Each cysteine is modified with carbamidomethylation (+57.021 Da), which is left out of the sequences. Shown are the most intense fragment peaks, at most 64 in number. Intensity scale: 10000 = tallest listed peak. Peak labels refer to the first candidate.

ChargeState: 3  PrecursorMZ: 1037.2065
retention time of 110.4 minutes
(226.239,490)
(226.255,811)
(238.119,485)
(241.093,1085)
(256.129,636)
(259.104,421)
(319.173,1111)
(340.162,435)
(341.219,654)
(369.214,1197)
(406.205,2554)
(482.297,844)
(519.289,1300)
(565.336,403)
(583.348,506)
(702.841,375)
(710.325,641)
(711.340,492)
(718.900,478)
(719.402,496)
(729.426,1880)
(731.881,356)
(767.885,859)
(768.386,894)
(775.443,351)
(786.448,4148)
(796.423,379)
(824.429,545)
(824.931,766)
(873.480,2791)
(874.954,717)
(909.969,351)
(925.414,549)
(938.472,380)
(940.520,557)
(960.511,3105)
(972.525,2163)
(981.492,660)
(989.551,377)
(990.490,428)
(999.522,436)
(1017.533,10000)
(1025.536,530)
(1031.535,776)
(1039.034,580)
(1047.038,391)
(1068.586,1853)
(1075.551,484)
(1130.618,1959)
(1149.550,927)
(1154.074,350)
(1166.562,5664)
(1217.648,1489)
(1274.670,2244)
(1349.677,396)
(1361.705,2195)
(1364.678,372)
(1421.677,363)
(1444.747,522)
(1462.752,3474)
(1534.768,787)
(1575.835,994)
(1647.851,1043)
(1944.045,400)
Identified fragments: y3 +GSR at 319.17; y4 +S at 406.21; y5 +L at 519.29; y7 +PI at 729.43; y8 +G at 786.45; y9 +S at 873.48; y10 +S at 960.51; y11 +G at 1017.53; y12 +L at 1130.62; y13 +S at 1217.65; y14 +G at 1274.67; y15 +S at 1361.71; y16 +T at 1462.75; y16++ at 731.88; y17 +I at 1575.84; y21 at 1944.05; y21++ at 972.53; b6 at 710.33; b8 +SQ at 925.41; b10 +LQ at 1166.56; b13 +PTG at 1421.68; b13++ at 711.34; b14 +L at 1534.77; b14++ at 767.89; b15 +I at 1647.85; b15++ at 824.43; b16++ +T at 874.95; b19++ +SGS at 990.49; b20++ +L at 1047.04; b21++ +G at 1075.55; y11-H2O at 999.52; y16-H2O at 1444.75; b9-H3PO4 at 940.52; b10-H3PO4 at 1068.59; b14-H3PO4++ at 718.90; b15-H3PO4++ at 775.44; b18-NH3++ at 938.47; b19-H2O++ at 981.49; b23-NH3++ at 1154.07; prec-NH3+++ at 1031.54; internal PTG-H2O at 238.12; internal PTG at 256.13; internal PTGL at 369.21; internal PTGLI at 482.30; internal PTGLIT at 583.35; b14-H3PO4++ M+1 at 719.40; b14++ M+1 at 768.39; b15++ M+1 at 824.93
Sequence: KFS(+79.97)GPLSQLQPTGLITSGSLGSSGPILSGSR, 0.90 or KFSGPLS(+79.97)QLQPTGLITSGSLGSSGPILSGSR, 0.05
Localization is not certain.
Bond coverage: 18 of 30
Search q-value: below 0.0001

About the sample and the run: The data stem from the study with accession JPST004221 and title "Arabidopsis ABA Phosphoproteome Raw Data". The analysed material came from Arabidopsis thaliana. Phosphopeptides enriched by HAMMOC (hydroxy acid-modified metal oxide chromatography); label-free quantification by data-dependent acquisition on a Q Exactive. The sample: strain: Col-0; genotype: wild type; material: shoot; treatment: abscisic acid (ABA); dose: 50 µM; time: 90 min; extract: phosphopeptide enrichment (HAMMOC). Proteolytic enzyme: trypsin. Fragmentation: HCD; instrument: Q Exactive.